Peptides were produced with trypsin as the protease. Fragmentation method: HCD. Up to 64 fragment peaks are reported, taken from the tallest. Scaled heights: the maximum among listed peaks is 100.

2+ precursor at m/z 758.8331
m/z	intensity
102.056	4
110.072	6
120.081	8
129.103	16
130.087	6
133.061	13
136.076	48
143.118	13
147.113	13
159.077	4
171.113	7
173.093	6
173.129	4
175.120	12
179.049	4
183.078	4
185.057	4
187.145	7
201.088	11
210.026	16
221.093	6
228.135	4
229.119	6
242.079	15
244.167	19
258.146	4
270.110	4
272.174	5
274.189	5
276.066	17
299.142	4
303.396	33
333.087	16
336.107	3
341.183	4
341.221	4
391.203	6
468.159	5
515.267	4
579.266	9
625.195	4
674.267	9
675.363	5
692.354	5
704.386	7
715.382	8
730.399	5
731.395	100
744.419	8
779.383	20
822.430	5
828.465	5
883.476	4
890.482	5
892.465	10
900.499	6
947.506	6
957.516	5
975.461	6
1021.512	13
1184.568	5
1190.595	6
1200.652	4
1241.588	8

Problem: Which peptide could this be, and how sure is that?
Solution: DC(cam)GYEISLGMM(ox)PK
How sure: strong, 95%
Also possible: DC(cam)GYEISLGM(ox)MPK, very weak, 5%
Localization is not certain.

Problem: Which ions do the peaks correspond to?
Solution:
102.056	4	imm(E)
110.072	6	unassigned
120.081	8	unassigned
129.103	16	y1-H2O
130.087	6	y1-NH3
133.061	13	unassigned
136.076	48	imm(Y)
143.118	13	unassigned
147.113	13	y1
159.077	4	unassigned
171.113	7	unassigned
173.093	6	unassigned
173.129	4	unassigned
175.120	12	unassigned
179.049	4	unassigned
183.078	4	unassigned
185.057	4	unassigned
187.145	7	unassigned
201.088	11	unassigned
210.026	16	unassigned
221.093	6	unassigned
228.135	4	unassigned
229.119	6	unassigned
242.079	15	unassigned
244.167	19	y2
258.146	4	internal SLG
270.110	4	unassigned
272.174	5	unassigned
274.189	5	unassigned
276.066	17	b2
299.142	4	unassigned
303.396	33	unassigned
333.087	16	b3
336.107	3	internal GMM(ox)
341.183	4	unassigned
341.221	4	unassigned
391.203	6	y3
468.159	5	unassigned
515.267	4	y5-CH4SO
579.266	9	y5
625.195	4	b5
674.267	9	unassigned
675.363	5	unassigned
692.354	5	y6
704.386	7	unassigned
715.382	8	y7-CH4SO
730.399	5	unassigned
731.395	100	unassigned
744.419	8	unassigned
779.383	20	y7
822.430	5	unassigned
828.465	5	y8-CH4SO
883.476	4	unassigned
890.482	5	unassigned
892.465	10	y8
900.499	6	unassigned
947.506	6	unassigned
957.516	5	y9-CH4SO
975.461	6	unassigned
1021.512	13	y9
1184.568	5	y10
1190.595	6	unassigned
1200.652	4	unassigned
1241.588	8	y11

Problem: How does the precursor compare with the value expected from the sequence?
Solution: The expected m/z is 758.8277, making the error +7.2 ppm.

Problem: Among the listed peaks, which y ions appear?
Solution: y1, y2, y3, y5, y6, y7, y8, y9, y10 and y11.

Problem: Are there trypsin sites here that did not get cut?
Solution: No site was missed.